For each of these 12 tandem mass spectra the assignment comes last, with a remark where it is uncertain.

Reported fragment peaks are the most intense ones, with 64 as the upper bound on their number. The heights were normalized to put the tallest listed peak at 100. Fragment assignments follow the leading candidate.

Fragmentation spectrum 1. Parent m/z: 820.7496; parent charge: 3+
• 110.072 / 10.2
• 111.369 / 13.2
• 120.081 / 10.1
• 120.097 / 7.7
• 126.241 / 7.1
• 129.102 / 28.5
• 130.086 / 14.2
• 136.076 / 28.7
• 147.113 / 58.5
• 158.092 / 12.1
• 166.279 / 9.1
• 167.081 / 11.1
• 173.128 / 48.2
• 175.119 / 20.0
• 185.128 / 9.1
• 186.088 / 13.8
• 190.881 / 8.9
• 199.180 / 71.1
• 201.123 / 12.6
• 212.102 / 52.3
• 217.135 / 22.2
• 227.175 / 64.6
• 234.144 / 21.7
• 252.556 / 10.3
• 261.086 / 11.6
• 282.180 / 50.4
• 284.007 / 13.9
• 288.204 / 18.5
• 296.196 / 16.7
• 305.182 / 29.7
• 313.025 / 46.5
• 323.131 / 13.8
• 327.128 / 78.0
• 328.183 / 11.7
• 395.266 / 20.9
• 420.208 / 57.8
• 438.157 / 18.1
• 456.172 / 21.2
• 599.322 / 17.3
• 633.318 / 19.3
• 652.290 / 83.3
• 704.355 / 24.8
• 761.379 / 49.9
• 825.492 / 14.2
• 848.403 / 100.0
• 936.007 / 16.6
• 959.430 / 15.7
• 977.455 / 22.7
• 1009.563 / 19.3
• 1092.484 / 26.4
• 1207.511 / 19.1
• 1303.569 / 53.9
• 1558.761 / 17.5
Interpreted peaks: 129.102 -> y1-H2O, 130.086 -> y1-NH3, 147.113 -> y1, 158.092 -> int AN-CO, 173.128 -> int LS-CO, 185.128 -> int LA, 186.088 -> int AN, 199.180 -> a2, 201.123 -> int LS, 212.102 -> int PN, 227.175 -> b2, 234.144 -> y2, 305.182 -> y3, 327.128 -> int PND, 420.208 -> y4, 456.172 -> int EPND, 633.318 -> y6, 652.290 -> y13 2+, 704.355 -> y7, 761.379 -> y8, 825.492 -> b8-H2O, 848.403 -> y9, 959.430 -> y10-H2O, 977.455 -> y10, 1092.484 -> y11, 1303.569 -> y13
Rank 1: ILLSVVSMLAEPNDESGANVDASK with an M+1 precursor
ID confidence: high

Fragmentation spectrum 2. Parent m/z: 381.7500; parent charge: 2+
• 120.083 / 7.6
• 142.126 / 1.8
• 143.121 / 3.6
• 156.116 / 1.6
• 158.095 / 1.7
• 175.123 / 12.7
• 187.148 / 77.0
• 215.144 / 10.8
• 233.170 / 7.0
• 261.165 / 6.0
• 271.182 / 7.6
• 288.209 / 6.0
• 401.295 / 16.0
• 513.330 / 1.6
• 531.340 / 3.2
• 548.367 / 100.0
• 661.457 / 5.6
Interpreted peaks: 120.083 -> immonium F, 158.095 -> y1-NH3, 271.182 -> y2-NH3
Rank 1: TLFILR
ID confidence: low
Other candidates: TLFLLR (very low)

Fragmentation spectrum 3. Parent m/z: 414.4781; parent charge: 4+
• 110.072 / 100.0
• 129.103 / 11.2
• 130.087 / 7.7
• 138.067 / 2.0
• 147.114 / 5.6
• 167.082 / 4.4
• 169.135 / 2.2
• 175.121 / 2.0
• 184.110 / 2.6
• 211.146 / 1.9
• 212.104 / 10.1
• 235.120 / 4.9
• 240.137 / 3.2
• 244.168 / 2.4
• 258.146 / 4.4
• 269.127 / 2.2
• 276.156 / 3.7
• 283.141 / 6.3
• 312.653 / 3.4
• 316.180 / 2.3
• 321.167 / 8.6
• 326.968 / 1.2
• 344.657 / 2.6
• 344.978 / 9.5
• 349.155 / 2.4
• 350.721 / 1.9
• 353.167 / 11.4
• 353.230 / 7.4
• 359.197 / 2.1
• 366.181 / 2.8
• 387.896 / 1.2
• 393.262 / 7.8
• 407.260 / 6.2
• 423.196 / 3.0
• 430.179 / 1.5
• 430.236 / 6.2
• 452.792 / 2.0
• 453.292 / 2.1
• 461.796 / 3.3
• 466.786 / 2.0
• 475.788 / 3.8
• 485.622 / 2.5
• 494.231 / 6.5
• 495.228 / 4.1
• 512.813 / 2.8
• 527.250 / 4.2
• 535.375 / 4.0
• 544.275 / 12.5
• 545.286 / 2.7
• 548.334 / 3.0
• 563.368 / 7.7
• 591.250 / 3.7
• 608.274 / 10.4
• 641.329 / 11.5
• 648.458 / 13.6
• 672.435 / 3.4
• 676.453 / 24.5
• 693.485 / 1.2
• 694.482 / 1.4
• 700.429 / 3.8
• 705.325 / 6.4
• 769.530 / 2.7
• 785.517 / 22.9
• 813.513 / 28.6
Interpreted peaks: 110.072 -> immonium H, 129.103 -> y1-H2O, 130.087 -> y1-NH3, 147.114 -> y1, 184.110 -> int PN-CO, 211.146 -> int PI, 212.104 -> int PN, 235.120 -> b2, 258.146 -> y2-H2O, 276.156 -> y2, 283.141 -> int PNA, 316.180 -> b3-H2O, 321.167 -> y6-CH4SO 2+, 344.657 -> y6-NH3 2+, 350.721 -> b6 2+, 353.167 -> y6 2+, 353.230 -> int PVR, 359.197 -> y3-CH4SO, 387.896 -> b10 3+, 407.260 -> b7 2+, 423.196 -> y3, 430.179 -> int PNAM[+15.9949], 466.786 -> b8-H2O 2+, 475.788 -> b8 2+, 494.231 -> y4, 544.275 -> y5-CH4SO, 563.368 -> int PVRPI, 591.250 -> y5-NH3, 608.274 -> y5, 641.329 -> y6-CH4SO, 672.435 -> a6, 676.453 -> int PVRPII, 700.429 -> b6, 705.325 -> y6, 785.517 -> a7, 813.513 -> b7
Rank 1: HPVRPIIHPNAM[+15.9949]EK
ID confidence: very high

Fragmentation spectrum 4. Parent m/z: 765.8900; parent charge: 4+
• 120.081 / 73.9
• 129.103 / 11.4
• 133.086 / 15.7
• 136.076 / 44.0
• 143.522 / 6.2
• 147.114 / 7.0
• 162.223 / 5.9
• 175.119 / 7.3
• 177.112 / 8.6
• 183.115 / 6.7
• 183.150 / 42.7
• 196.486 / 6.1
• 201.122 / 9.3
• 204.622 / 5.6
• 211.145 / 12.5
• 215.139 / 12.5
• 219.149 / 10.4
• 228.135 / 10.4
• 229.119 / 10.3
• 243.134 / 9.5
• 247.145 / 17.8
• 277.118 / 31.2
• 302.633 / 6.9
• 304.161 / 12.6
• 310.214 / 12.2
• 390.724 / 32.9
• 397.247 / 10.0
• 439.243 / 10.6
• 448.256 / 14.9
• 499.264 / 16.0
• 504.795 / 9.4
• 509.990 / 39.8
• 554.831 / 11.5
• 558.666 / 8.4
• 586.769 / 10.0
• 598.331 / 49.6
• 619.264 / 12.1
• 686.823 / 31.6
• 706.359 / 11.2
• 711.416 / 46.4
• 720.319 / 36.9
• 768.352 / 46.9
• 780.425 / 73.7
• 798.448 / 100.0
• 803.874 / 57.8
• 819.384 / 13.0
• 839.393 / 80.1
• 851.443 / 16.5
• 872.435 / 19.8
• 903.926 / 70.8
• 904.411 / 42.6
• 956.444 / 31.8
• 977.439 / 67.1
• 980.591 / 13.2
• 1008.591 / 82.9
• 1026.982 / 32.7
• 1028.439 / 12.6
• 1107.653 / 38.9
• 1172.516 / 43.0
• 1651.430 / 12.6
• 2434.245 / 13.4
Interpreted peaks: 120.081 -> immonium F, 136.076 -> immonium Y, 175.119 -> y1, 183.115 -> int IS-H2O, 183.150 -> int PI-CO, 201.122 -> int IS, 211.145 -> int PI, 219.149 -> int VF-CO, 228.135 -> int VQ, 247.145 -> int VF, 277.118 -> int FE, 304.161 -> y2, 310.214 -> int PIV, 390.724 -> b7-H2O 2+, 397.247 -> int VISP, 439.243 -> b8-H2O 2+, 448.256 -> b8 2+, 499.264 -> b4, 504.795 -> b9 2+, 586.769 -> y10 2+, 598.331 -> b5, 619.264 -> y5, 686.823 -> y12 2+, 711.416 -> b6, 720.319 -> y6, 768.352 -> y13 2+, 798.448 -> b7, 803.874 -> y14 2+, 819.384 -> y7, 839.393 -> y15 2+, 903.926 -> y16 2+, 956.444 -> y8, 977.439 -> y17 2+, 980.591 -> a9, 1008.591 -> b9, 1026.982 -> y18 2+, 1107.653 -> b10, 1172.516 -> y10
Rank 1: RVQDVISPIVFEAAYSLSEHVTGEEER
ID confidence: very high

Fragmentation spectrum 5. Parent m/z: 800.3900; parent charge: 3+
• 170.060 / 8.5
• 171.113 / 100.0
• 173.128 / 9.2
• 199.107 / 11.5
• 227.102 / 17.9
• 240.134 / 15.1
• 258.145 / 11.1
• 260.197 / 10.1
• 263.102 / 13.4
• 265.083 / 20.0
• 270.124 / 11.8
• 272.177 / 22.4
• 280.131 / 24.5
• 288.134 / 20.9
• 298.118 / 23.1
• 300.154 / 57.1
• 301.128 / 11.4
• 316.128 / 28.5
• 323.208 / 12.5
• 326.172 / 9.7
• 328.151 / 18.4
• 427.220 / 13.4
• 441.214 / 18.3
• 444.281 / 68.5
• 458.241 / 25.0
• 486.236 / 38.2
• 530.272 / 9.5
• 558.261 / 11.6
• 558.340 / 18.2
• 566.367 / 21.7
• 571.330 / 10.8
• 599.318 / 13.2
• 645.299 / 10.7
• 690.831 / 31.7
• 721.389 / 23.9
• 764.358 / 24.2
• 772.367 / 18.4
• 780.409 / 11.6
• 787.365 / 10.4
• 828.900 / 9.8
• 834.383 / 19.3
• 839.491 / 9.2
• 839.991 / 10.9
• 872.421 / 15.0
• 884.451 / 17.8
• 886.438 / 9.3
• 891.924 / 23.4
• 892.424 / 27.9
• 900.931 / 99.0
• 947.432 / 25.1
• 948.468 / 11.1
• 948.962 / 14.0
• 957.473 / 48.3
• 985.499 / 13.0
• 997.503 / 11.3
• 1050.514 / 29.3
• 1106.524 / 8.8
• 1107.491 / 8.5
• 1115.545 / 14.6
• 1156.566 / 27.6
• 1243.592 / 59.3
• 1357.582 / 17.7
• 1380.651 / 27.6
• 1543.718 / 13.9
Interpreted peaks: 171.113 -> b2, 240.134 -> int IGS-H2O, 258.145 -> int IGS, 260.197 -> y2, 300.154 -> b3, 444.281 -> y4, 458.241 -> a4, 486.236 -> b4, 599.318 -> b5, 721.389 -> y6, 884.451 -> y7, 985.499 -> y8
Rank 1: GLEWIGSIYYSGSTYYNPSLK with an M+1 precursor
ID confidence: moderate
Other candidates: GLEWIGSIYYSGSTYYN[+0.9840]PSLK (very low)

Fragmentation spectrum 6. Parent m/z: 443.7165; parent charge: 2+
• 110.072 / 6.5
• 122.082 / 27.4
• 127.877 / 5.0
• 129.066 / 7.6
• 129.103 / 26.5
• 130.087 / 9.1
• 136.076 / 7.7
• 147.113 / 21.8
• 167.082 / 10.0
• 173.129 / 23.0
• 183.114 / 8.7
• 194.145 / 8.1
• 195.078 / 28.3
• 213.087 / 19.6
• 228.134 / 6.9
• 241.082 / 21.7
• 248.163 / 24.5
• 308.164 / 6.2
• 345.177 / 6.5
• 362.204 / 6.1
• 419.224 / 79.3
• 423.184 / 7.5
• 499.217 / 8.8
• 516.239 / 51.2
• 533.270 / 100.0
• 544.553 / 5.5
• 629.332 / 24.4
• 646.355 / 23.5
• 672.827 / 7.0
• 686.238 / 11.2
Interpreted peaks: 129.103 -> y1-H2O, 130.087 -> y1-NH3, 147.113 -> y1, 213.087 -> a2, 228.134 -> int LN, 241.082 -> b2, 248.163 -> y2, 345.177 -> y3-NH3, 362.204 -> y3, 419.224 -> y4, 516.239 -> y5-NH3, 533.270 -> y5, 629.332 -> y6-NH3, 646.355 -> y6
Rank 1: [-17.0265]-QELNGNTK
ID confidence: very high

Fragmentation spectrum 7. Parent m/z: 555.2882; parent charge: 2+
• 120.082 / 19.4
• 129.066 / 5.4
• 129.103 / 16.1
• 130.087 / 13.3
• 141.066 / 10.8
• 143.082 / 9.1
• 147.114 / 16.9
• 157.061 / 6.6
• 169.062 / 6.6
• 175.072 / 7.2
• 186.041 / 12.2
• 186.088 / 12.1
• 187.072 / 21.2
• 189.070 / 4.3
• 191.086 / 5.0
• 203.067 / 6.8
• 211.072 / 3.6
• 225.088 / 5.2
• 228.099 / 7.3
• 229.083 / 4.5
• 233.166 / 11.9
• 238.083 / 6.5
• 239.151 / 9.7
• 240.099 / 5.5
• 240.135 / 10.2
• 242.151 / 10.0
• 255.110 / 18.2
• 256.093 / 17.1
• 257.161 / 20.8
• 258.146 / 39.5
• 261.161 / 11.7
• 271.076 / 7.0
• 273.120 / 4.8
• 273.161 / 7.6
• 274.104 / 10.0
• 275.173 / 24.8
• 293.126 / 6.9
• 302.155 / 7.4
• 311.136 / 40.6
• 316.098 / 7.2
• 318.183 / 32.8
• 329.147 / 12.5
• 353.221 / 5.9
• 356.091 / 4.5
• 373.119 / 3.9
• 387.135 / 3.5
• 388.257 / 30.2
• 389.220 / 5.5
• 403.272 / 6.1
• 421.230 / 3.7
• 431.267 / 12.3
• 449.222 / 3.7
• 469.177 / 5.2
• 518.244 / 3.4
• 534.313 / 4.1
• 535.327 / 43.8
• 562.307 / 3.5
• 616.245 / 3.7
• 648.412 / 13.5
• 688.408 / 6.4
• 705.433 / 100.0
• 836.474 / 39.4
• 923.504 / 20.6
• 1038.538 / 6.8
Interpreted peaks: 120.082 -> immonium F, 129.103 -> y1-H2O, 130.087 -> y1-NH3, 147.114 -> y1, 169.062 -> b2-H2O, 175.072 -> int N[+0.9840]S-CO, 187.072 -> b2, 189.070 -> int MG, 203.067 -> int N[+0.9840]S, 233.166 -> int LF-CO, 242.151 -> int LQ, 256.093 -> b3-H2O, 257.161 -> y2-H2O, 258.146 -> y2-NH3, 261.161 -> int LF, 274.104 -> b3, 275.173 -> y2, 302.155 -> int MGL, 318.183 -> int GLF, 353.221 -> y6 2+, 387.135 -> b4-H2O, 388.257 -> y3, 389.220 -> int FLQ, 431.267 -> int GLFL, 449.222 -> int MGLF, 535.327 -> y4, 648.412 -> y5, 688.408 -> y6-NH3, 705.433 -> y6, 836.474 -> y7, 923.504 -> y8, 1038.538 -> y9
Rank 1: AN[+0.9840]SMGLFLQK
ID confidence: very high

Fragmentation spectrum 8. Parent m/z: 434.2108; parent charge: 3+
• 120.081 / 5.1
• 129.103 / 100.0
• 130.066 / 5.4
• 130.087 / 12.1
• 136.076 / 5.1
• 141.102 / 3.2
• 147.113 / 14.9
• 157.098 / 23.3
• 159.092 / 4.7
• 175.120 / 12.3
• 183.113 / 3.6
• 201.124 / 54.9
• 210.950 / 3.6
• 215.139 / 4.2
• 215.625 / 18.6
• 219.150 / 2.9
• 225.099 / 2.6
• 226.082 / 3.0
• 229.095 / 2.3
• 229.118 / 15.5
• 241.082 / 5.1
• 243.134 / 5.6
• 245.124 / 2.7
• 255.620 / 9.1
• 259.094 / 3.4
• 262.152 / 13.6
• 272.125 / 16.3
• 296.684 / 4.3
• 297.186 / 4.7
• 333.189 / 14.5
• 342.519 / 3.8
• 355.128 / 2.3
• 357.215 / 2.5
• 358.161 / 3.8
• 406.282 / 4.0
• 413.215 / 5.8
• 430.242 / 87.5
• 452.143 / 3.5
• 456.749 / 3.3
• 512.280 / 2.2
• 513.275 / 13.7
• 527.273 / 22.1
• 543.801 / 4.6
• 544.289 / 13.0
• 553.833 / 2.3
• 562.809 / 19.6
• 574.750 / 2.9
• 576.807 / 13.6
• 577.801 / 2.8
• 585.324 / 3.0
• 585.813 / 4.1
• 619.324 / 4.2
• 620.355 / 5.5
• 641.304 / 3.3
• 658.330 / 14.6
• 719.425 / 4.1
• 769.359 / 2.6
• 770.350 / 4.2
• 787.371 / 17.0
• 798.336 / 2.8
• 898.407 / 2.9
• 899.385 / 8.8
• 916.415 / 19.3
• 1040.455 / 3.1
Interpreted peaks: 129.103 -> a2, 157.098 -> b2, 175.120 -> y1, 201.124 -> int DL-CO, 215.139 -> int LQ[+0.9840]-CO, 215.625 -> y4 2+, 229.095 -> int NN, 229.118 -> int DL, 241.082 -> int Q[+0.9840]E-H2O, 243.134 -> int LQ[+0.9840], 245.124 -> y2-NH3, 259.094 -> int Q[+0.9840]E, 262.152 -> y2, 272.125 -> b3, 333.189 -> y3, 358.161 -> int DLQ[+0.9840], 413.215 -> y4-NH3, 430.242 -> y4, 544.289 -> y5, 641.304 -> y6-NH3, 658.330 -> y6, 769.359 -> y7-H2O, 770.350 -> y7-NH3, 787.371 -> y7, 898.407 -> y8-H2O, 899.385 -> y8-NH3, 916.415 -> y8
Rank 1: GVDLQ[+0.9840]ENNPASR
ID confidence: very high

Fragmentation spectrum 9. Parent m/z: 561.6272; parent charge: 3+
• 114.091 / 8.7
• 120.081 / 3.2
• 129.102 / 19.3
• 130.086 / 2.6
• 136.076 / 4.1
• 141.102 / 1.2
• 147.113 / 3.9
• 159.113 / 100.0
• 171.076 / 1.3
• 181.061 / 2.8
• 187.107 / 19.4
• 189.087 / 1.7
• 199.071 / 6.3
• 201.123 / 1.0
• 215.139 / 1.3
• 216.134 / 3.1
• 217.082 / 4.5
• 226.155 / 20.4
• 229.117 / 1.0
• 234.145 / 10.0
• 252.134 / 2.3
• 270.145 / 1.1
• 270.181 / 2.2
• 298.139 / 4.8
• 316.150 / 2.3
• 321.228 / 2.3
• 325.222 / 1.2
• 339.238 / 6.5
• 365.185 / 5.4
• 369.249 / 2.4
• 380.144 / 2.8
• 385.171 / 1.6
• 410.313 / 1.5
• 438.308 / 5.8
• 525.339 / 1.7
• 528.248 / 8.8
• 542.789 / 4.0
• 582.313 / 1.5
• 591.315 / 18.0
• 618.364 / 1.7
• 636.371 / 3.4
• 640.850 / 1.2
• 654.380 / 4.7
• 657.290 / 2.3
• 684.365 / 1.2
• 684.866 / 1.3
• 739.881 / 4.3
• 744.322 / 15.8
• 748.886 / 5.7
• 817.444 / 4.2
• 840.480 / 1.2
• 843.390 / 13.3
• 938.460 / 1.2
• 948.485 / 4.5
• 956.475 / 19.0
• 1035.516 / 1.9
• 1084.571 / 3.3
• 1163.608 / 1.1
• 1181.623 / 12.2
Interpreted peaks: 129.102 -> y1-H2O, 130.086 -> y1-NH3, 136.076 -> immonium Y, 147.113 -> y1, 159.113 -> a2, 187.107 -> b2, 189.087 -> int ES-CO, 199.071 -> int ES-H2O, 201.123 -> int VE-CO, 216.134 -> y2-H2O, 217.082 -> int ES, 226.155 -> int PK, 229.117 -> int VE, 234.145 -> y2, 298.139 -> b3-H2O, 316.150 -> b3, 325.222 -> int VPK, 339.238 -> int PKL, 365.185 -> y3, 380.144 -> int SEY, 385.171 -> b4-H2O, 438.308 -> int VPKL, 525.339 -> int PKLVS, 528.248 -> y4, 542.789 -> y9 2+, 582.313 -> y10-H2O 2+, 591.315 -> y10 2+, 640.850 -> y11 2+, 654.380 -> int PKLVSE, 657.290 -> y5, 684.365 -> y12 2+, 684.866 -> y12 2+ 13C, 739.881 -> y13-H2O 2+, 744.322 -> y6, 748.886 -> y13 2+, 840.480 -> b8, 843.390 -> y7, 938.460 -> y8-H2O, 956.475 -> y8, 1084.571 -> y9, 1163.608 -> y10-H2O, 1181.623 -> y10
Rank 1: SVESVPKLVSEYMSK
ID confidence: very high

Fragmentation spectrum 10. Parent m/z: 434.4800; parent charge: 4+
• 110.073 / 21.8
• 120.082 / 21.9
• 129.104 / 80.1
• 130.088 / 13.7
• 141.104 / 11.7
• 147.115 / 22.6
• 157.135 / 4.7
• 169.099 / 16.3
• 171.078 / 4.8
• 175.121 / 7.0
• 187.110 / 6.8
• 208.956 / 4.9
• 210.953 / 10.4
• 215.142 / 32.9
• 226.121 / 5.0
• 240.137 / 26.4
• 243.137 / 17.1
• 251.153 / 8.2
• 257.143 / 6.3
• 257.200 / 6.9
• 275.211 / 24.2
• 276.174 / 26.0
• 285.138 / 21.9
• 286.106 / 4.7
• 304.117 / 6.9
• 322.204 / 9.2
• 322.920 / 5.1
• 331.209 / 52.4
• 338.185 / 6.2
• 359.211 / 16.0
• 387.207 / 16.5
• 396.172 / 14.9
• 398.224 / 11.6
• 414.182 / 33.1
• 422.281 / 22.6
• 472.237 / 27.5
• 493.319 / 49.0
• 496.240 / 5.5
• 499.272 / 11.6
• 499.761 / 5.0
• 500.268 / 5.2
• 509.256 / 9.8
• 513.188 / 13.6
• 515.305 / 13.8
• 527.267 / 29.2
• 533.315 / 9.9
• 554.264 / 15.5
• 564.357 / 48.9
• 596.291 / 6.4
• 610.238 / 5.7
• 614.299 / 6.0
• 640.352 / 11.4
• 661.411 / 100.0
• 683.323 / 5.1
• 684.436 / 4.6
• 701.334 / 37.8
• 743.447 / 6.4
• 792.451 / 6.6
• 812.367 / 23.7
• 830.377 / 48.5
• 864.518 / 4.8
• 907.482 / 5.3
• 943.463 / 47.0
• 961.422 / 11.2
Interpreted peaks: 110.073 -> immonium H, 120.082 -> immonium F, 129.104 -> y1-H2O, 130.088 -> y1-NH3, 141.104 -> int PA-CO, 147.115 -> y1, 169.099 -> int PA, 215.142 -> a2, 240.137 -> int PAA, 243.137 -> b2, 251.153 -> int HI, 257.143 -> int FH-CO, 257.200 -> y2-H2O, 275.211 -> y2, 276.174 -> int FK, 285.138 -> int FH, 286.106 -> int STD-H2O, 304.117 -> int STD, 331.209 -> y6 2+, 338.185 -> int HIS, 387.207 -> int PAAF, 396.172 -> int EFH-H2O, 398.224 -> int FHI, 414.182 -> int EFH, 422.281 -> y3, 472.237 -> b8 2+, 493.319 -> y4, 499.272 -> a4, 509.256 -> b4-H2O, 515.305 -> int PAAFK, 527.267 -> b4, 564.357 -> y5, 640.352 -> b5, 661.411 -> y6, 792.451 -> y7, 907.482 -> y8, 943.463 -> b8
Rank 1: IEFHISTDMPAAFKK
ID confidence: very high

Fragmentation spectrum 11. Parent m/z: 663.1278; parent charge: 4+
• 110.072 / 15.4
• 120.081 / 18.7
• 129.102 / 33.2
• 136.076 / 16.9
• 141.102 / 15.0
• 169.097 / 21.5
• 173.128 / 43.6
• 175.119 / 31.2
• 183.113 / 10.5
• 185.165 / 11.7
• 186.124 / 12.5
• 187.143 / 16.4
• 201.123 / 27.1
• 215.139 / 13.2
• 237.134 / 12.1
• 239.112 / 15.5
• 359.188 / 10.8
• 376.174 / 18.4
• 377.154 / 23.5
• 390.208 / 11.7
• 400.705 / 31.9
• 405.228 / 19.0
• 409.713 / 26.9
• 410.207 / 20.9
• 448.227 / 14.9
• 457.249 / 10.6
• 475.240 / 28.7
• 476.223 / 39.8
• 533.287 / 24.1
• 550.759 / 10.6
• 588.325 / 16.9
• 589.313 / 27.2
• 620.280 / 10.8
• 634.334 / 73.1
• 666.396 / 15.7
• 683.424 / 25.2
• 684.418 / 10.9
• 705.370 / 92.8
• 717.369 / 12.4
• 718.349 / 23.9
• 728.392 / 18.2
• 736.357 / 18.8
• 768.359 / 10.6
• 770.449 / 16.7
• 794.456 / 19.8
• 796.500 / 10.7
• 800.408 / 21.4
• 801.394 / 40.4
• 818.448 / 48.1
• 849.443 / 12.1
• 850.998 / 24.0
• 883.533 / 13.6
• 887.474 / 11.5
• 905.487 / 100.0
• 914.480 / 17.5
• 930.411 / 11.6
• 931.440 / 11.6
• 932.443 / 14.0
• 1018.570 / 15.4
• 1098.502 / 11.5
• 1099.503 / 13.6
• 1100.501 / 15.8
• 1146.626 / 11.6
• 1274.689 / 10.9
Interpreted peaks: 110.072 -> immonium H, 173.128 -> int IS-CO, 175.119 -> y1, 183.113 -> int IS-H2O, 186.124 -> int GK, 187.143 -> int TL-CO, 201.123 -> int IS, 215.139 -> int TL, 237.134 -> int HV, 239.112 -> b2-H2O, 359.188 -> b6-H2O 2+, 376.174 -> b3-H2O, 377.154 -> b3-NH3, 405.228 -> y3, 409.713 -> b7-H2O 2+, 410.207 -> b7-NH3 2+, 475.240 -> b4-H2O, 476.223 -> b4-NH3, 533.287 -> y4, 588.325 -> b5-H2O, 589.313 -> b5-NH3, 634.334 -> y5, 705.370 -> y6, 717.369 -> b6-H2O, 718.349 -> b6-NH3, 794.456 -> y14 2+, 818.448 -> y7, 850.998 -> y15 2+, 887.474 -> y8-H2O, 905.487 -> y8, 1018.570 -> y9, 1146.626 -> y10, 1274.689 -> y11
Rank 1: QQHVIETLIGKKQQISLATQMVR
ID confidence: very high

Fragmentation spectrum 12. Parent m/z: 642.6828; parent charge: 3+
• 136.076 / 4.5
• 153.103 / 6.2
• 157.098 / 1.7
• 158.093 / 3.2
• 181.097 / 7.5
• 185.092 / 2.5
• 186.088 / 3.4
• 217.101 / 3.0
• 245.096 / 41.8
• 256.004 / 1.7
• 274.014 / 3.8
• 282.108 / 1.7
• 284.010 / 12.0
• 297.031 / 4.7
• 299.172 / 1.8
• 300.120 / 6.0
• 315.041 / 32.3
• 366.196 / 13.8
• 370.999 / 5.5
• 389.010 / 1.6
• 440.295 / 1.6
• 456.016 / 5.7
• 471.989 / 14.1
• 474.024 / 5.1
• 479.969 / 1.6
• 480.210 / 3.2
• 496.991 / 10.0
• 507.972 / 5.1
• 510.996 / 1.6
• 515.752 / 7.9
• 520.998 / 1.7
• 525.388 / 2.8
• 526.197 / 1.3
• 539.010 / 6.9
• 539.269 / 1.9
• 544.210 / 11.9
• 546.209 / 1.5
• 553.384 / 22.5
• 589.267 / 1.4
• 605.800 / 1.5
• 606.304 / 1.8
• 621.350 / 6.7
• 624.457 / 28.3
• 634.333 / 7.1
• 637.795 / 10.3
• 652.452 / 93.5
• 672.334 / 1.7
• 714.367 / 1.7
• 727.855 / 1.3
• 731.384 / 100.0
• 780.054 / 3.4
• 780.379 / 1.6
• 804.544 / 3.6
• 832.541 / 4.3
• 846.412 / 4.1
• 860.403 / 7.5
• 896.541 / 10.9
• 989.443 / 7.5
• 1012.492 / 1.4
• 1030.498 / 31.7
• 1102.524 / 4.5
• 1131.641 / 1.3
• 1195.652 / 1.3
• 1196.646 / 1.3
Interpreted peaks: 157.098 -> int PS-CO, 158.093 -> y1-NH3, 185.092 -> int PS, 217.101 -> int PM[+15.9949]-CO, 245.096 -> int PM[+15.9949], 282.108 -> int PSD-H2O, 300.120 -> int PSD, 366.196 -> y6 2+, 440.295 -> b4, 515.752 -> y9 2+, 525.388 -> a5, 544.210 -> int PM[+15.9949]PSD, 553.384 -> b5, 589.267 -> y10 2+, 605.800 -> y11-CH4SO 2+, 606.304 -> y11-CH4SO 2+ 13C, 621.350 -> prec-CH4SO 3+, 624.457 -> a6, 634.333 -> y5, 637.795 -> y11 2+, 652.452 -> b6, 731.384 -> y6, 832.541 -> b8-CH4SO, 846.412 -> y7, 896.541 -> b8, 1012.492 -> y9-H2O, 1030.498 -> y9, 1195.652 -> b11, 1196.646 -> b11 13C
Rank 1: RLVALVPM[+15.9949]PSDPPFNTR
ID confidence: very high

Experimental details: The biological material was derived from Homo sapiens. Cleavage enzyme: trypsin. The method of fragmentation was HCD.